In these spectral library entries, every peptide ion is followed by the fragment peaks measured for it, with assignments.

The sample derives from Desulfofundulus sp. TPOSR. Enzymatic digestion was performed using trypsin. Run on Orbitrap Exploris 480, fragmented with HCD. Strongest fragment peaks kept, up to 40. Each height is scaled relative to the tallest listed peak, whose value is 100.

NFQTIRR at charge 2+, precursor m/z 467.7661
101.071[18.1%] = immonium Q
112.087[25.4%] = immonium R-17
120.081[35.9%] = immonium F
136.076[6.6%]
175.088[7.1%]
175.120[96.8%] = y1
217.098[13.2%]
234.125[95.6%] = a2
262.120[29.1%] = b2
276.135[7.3%] = int(FQ)
314.195[10.3%] = y2-17
337.211[20.0%] = y5^2+
390.178[13.6%] = b3
393.720[7.0%]
402.229[9.8%] = y6-17^2+
407.223[8.9%]
410.744[39.5%] = y6^2+
415.737[41.9%]
427.282[11.4%] = y3-17
442.229[8.2%]
445.754[15.9%]
450.251[18.0%]
450.742[18.4%]
458.761[26.0%] = prec-18^2+
459.254[100.0%] = prec-17^2+
473.215[7.8%] = b4-18
491.225[6.1%] = b4
499.297[8.0%] = int(QTIR)
528.328[59.2%] = y4-17
545.353[21.7%] = y4
613.381[8.0%]
638.382[7.0%]
639.362[17.2%]
656.387[76.2%] = y5-17
673.413[28.1%] = y5
732.423[8.4%] = a6
760.413[45.3%] = b6
778.424[41.0%]
803.455[9.0%] = y6-17
813.440[49.6%]
Conf.: near certain

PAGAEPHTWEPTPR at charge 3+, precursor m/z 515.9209
110.072[30.9%] = immonium H
129.067[16.2%] = int(AG)
141.103[81.2%] = a2
157.134[34.5%]
169.098[38.7%] = b2
175.120[26.5%] = y1
235.120[55.6%] = int(PH)
297.159[14.6%] = b4
305.163[18.1%]
310.144[16.1%]
316.662[23.8%]
330.659[20.8%] = b7^2+
368.231[18.2%]
426.195[20.9%] = b5
470.274[100.0%] = y4
492.239[15.8%]
498.274[17.8%]
499.284[15.0%]
501.242[57.1%]
501.750[15.8%]
509.918[28.1%] = prec-18^3+
512.249[18.1%] = y8^2+
547.283[16.6%]
551.777[54.5%] = y9-18^2+
560.783[85.5%] = y9^2+
599.316[36.5%] = y5
649.993[18.3%]
660.356[17.5%]
680.325[23.5%] = y12-18^2+
689.336[56.4%] = y12^2+
715.848[29.9%] = y13-18^2+
721.394[30.9%]
724.853[80.8%] = y13^2+
785.397[66.5%] = y6
846.434[47.2%]
868.434[19.3%] = y7-18
886.444[84.6%] = y7
933.477[24.0%]
1023.511[17.8%] = y8
1120.557[33.8%] = y9
Conf.: near certain

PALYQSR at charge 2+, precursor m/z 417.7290
110.072[4.0%]
116.983[2.9%]
129.103[21.5%]
130.087[9.9%]
136.076[4.8%] = immonium Y
141.103[47.5%] = a2
147.113[7.9%]
157.134[3.2%]
158.093[3.7%] = y1-17
169.098[50.8%] = b2
175.120[34.1%] = y1
215.139[6.6%]
243.135[3.7%]
262.152[3.9%] = y2
282.182[8.2%] = b3
292.130[3.7%] = int(YQ)
350.710[4.1%]
373.186[3.9%] = y3-17
382.209[5.3%]
390.211[11.8%] = y3
400.222[5.4%]
408.728[2.8%] = prec-18^2+
411.918[4.4%]
456.319[3.3%]
468.806[17.5%]
487.777[3.9%]
488.281[4.1%]
496.293[3.2%]
526.316[2.6%]
536.242[3.9%]
553.274[44.4%] = y4
561.837[3.1%]
575.317[3.9%]
666.360[95.4%] = y5
677.398[3.3%]
720.367[2.8%] = y6-17
737.226[2.8%]
737.397[100.0%] = y6
747.383[2.6%]
790.500[5.2%]
Conf.: near certain

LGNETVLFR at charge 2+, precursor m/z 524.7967
102.056[19.9%] = immonium E
104.054[22.3%]
120.082[27.1%] = immonium F
129.103[61.5%]
136.076[44.9%]
143.119[42.7%] = a2
171.114[36.2%] = b2
175.119[31.4%] = y1
185.166[18.9%]
193.099[21.5%]
285.158[19.3%] = b3
311.173[23.9%]
322.190[22.4%] = y2
365.701[33.8%]
382.210[35.6%]
411.270[19.7%]
431.748[27.1%]
435.273[44.8%] = y3
453.816[17.1%]
454.343[26.6%]
481.278[45.0%]
534.345[48.5%] = y4
544.325[20.4%]
594.363[32.6%]
635.390[98.3%] = y5
662.326[18.3%]
722.462[17.5%]
764.428[37.3%] = y6
765.444[18.8%]
775.411[18.0%]
821.525[21.0%]
835.549[32.5%]
843.477[17.0%]
862.491[27.1%]
878.473[48.8%] = y7
917.488[17.3%] = y8-18
918.467[39.6%] = y8-17
919.482[18.2%]
934.602[24.6%]
935.489[100.0%] = y8
Conf.: near certain

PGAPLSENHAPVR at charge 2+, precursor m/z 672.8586
129.103[5.5%]
155.082[23.4%] = b2
175.120[9.8%] = y1
183.150[6.2%] = int(PL-28)
198.125[4.5%] = a3
211.146[3.8%] = int(PL)
226.120[29.2%] = b3
323.174[5.9%] = b4
371.242[17.8%] = y3
408.266[4.3%]
436.258[4.3%] = b5
442.279[11.0%] = y4
443.268[2.4%]
455.234[6.7%] = y8^2+
511.776[4.3%] = y9^2+
521.757[2.4%]
551.297[4.1%] = y10-18^2+
551.791[6.2%] = y10-17^2+
560.301[100.0%] = y10^2+
579.341[7.2%] = y5
595.820[19.9%] = y11^2+
624.330[16.1%] = y12^2+
663.853[5.2%] = prec-18^2+
664.347[10.7%] = prec-17^2+
664.832[8.9%]
678.323[2.5%] = int(PLSENH)
693.383[11.7%] = y6
749.362[4.6%]
822.427[10.0%] = y7
887.475[3.8%]
903.448[7.2%]
909.458[32.0%] = y8
974.475[7.1%] = b10
1022.542[12.4%] = y9
1042.505[4.1%]
1102.578[3.1%] = y10-17
1119.596[49.1%] = y10
1189.563[2.8%]
1190.633[3.6%] = y11
1247.651[9.7%] = y12
Conf.: near certain